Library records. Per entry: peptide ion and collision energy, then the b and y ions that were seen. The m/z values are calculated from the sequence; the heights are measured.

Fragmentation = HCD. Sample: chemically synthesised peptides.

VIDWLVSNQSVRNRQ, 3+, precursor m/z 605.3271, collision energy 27
147.076:0.01 (y1),213.160:0.14 (b2),328.187:0.11 (b3),501.265:0.02 (y8++),514.266:0.05 (b4)
544.781:0.14 (y9++),594.316:0.37 (y10++),627.350:0.02 (b5),650.858:0.33 (y11++),743.897:0.27 (y12++)
801.411:1.00 (y13++),857.953:0.07 (y14++)

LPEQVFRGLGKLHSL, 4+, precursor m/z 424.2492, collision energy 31
110.071:0.57 (immonium H),132.102:0.08 (y1),211.144:0.05 (b2),219.134:0.19 (y2),235.142:0.02 (y4++)
299.190:0.04 (y5++),327.700:0.03 (y6++),356.193:0.34 (y3),409.584:0.03 (y11+++),412.753:0.02 (y8++)
446.935:0.05 (b12+++),452.270:0.05 (y12+++),464.256:0.04 (b8++),469.277:0.39 (y4),490.804:0.08 (y9++)
495.284:0.05 (y13+++),521.632:0.21 (b14+++),527.635:1.00 (y14+++),549.309:0.03 (b10++),564.338:0.15 (y10++)
597.372:0.12 (y5),613.356:0.08 (b11++),613.872:0.31 (y11++),654.393:0.07 (y6),669.898:0.12 (b12++)
677.901:0.52 (y12++),742.423:0.53 (y13++)

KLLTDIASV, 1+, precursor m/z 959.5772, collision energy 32
205.118:0.04 (y2),242.186:0.12 (b2),355.270:0.37 (b3),456.318:0.28 (b4),571.345:1.00 (b5)
684.429:0.92 (b6),718.398:0.04 (y7),755.466:0.78 (b7),842.498:0.32 (b8)

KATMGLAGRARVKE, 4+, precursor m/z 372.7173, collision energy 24
148.060:0.03 (y1),200.139:0.05 (b2),245.128:0.01 (b5++),296.179:0.04 (y8+++),301.187:0.08 (b3)
333.873:0.07 (y9+++),352.881:0.08 (y10+++),396.561:0.06 (y11+++),408.246:0.10 (y7++),430.243:0.14 (y12+++)
432.228:0.02 (b4),443.764:0.75 (y8++),447.603:0.05 (b13+++),453.922:0.21 (y13+++),489.249:0.15 (b5)
500.307:0.17 (y9++),528.817:1.00 (y10++),594.338:0.44 (y11++),602.333:0.01 (b6),606.853:0.02 (b12++)
644.861:0.10 (y12++)

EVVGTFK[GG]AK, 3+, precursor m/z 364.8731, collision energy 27
147.113:0.22 (y1),218.150:0.45 (y2),229.118:0.18 (b2),304.182:0.23 (y4++),354.706:0.18 (y5++)
383.216:0.06 (y6++),432.751:0.04 (y7++),460.288:0.87 (y3),607.356:1.00 (y4),708.404:0.35 (y5)
765.425:0.66 (y6)

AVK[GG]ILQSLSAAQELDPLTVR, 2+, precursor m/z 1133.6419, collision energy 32
175.119:0.10 (y1),375.235:0.04 (y3),413.251:0.24 (b3),526.335:0.15 (b4),585.372:1.00 (y5)
639.419:0.12 (b5),700.399:0.11 (y6),767.477:0.05 (b6),813.483:0.09 (y7),854.509:0.05 (b7)
942.525:0.08 (y8),967.594:0.07 (b8),1048.589:0.03 (y18++),1070.584:0.15 (y9),1141.621:0.20 (y10)
1212.658:0.16 (y11),1299.690:0.44 (y12),1412.774:0.14 (y13),1499.806:0.36 (y14),1627.865:0.21 (y15)
1740.949:0.26 (y16),1854.033:0.11 (y17)

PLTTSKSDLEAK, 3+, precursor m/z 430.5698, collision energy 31
147.113:0.53 (y1),211.144:0.48 (b2),218.150:1.00 (y2),288.155:0.01 (y5++),312.192:0.15 (b3)
347.193:0.13 (y3),358.203:0.02 (b7++),395.719:0.09 (y7++),413.239:0.05 (b4),415.716:0.05 (b8++)
439.235:0.21 (y8++),460.277:0.33 (y4),472.258:0.04 (b9++),489.759:0.42 (y9++),500.271:0.05 (b5)
536.780:0.03 (b10++),540.283:0.78 (y10++),575.304:0.25 (y5),596.825:0.32 (y11++),628.366:0.03 (b6)
662.336:0.82 (y6),790.430:0.18 (y7),830.425:0.02 (b8),877.463:0.36 (y8),943.509:0.03 (b9)
978.510:0.18 (y9),1079.558:0.05 (y10)

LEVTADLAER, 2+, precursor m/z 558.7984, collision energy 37
175.119:0.29 (y1),243.134:1.00 (b2),304.162:0.05 (y2),342.202:0.03 (b3),375.199:0.10 (y3)
388.201:0.01 (y7++),488.283:0.65 (y4),603.310:0.30 (y5),674.347:0.45 (y6),775.394:0.95 (y7)
874.463:0.89 (y8),1003.505:0.19 (y9)

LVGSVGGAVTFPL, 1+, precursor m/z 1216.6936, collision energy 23
229.155:0.03 (y2),376.223:0.02 (y3),570.325:0.02 (b7),641.362:0.18 (b8),704.398:0.03 (y7)
740.430:0.37 (b9),761.419:0.06 (y8),841.478:0.25 (b10),988.546:1.00 (b11),1004.541:0.04 (y11)
1085.599:0.04 (b12)

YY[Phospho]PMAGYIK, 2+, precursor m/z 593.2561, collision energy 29
147.113:0.07 (y1),260.197:0.05 (y2),390.210:0.10 (y7++),407.100:0.53 (b2),423.260:0.02 (y3)
480.282:0.06 (y4),511.724:0.02 (y8++),551.319:0.09 (y5),635.194:0.02 (b4),682.359:0.06 (y6)
706.231:0.01 (b5),763.252:0.04 (b6),779.412:1.00 (y7),926.315:0.05 (b7),1022.442:0.08 (y8)
1039.400:0.01 (b8)

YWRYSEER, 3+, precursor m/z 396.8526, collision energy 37
175.119:0.96 (y1),304.162:1.00 (y2),420.204:0.42 (y6++),433.204:0.14 (y3),506.251:0.07 (b3)
513.244:0.88 (y7++),520.236:0.31 (y4),683.299:0.53 (y5)

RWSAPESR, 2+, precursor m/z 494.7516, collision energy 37
175.119:0.31 (y1),262.151:1.00 (y2),299.658:0.01 (b5++),343.188:0.03 (b2),430.220:0.05 (b3)
488.246:0.11 (y4),501.257:0.34 (b4),559.283:0.07 (y5),598.310:0.03 (b5),646.315:0.23 (y6)
727.352:0.36 (b6),814.384:0.07 (b7),832.395:0.25 (y7)

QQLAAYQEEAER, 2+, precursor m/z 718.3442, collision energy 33
175.119:0.27 (y1),257.124:0.37 (b2),304.162:0.06 (y2),370.208:0.14 (b3),375.199:0.18 (y3)
381.175:0.01 (y6++),441.246:0.03 (b4),462.707:0.04 (y7++),504.241:0.18 (y4),512.283:0.01 (b5)
633.284:0.27 (y5),761.342:0.46 (y6),924.406:0.92 (y7),995.443:1.00 (y8),1066.480:1.00 (y9)
1179.564:0.84 (y10),1307.623:0.03 (y11)